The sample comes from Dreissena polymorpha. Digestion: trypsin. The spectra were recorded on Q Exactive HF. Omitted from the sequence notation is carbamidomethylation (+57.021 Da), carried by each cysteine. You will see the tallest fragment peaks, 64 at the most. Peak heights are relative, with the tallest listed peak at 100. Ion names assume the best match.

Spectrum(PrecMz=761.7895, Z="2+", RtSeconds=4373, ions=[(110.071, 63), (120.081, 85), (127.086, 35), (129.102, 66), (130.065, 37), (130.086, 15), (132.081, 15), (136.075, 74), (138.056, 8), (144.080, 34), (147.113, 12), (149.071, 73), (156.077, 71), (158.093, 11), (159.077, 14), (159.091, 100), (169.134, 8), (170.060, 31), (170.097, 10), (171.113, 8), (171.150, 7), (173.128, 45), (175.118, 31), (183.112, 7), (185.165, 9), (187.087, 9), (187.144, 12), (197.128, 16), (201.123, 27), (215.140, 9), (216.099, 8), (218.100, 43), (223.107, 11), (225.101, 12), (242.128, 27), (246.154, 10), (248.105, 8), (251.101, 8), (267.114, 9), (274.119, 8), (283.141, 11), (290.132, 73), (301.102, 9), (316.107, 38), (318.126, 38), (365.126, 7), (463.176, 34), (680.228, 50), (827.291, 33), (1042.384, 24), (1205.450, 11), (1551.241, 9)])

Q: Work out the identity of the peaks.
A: 156.077 y1 +H, 316.107 y2 +C, 463.176 y3 +F, 680.228 y5 +GC, 827.291 y6 +F, 1042.384 y8 +SQ, 1205.450 y9 +Y, 318.126 b2 +WM, 290.132 a2, 216.099 int SQ, 223.107 int YS-CO, 251.101 int YS, 365.126 int FGC, 110.071 imm H, 120.081 imm F, 136.075 imm Y, 159.091 imm W

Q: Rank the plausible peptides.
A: WMYSQFGCFCH
Conf.: near certain, 99%

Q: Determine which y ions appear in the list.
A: y1, y2, y3, y5, y6, y8 and y9.